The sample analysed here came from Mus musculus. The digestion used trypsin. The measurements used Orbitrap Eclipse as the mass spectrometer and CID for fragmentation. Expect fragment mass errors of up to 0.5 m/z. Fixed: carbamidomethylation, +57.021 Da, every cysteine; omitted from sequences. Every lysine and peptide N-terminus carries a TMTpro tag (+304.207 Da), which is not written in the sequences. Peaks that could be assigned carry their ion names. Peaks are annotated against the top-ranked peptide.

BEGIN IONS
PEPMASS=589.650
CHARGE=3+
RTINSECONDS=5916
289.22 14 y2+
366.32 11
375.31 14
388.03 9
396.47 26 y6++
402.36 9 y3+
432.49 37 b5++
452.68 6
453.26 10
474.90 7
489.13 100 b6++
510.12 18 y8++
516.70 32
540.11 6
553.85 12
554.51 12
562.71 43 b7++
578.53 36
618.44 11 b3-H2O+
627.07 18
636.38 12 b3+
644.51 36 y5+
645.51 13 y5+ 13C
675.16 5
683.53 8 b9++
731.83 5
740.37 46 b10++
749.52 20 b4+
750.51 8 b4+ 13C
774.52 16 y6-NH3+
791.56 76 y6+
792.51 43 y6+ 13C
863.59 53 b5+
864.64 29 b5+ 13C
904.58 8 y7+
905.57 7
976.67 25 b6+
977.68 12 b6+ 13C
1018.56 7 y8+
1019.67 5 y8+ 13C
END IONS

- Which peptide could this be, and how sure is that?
  #1 DESLNIFQNLNR, 0.99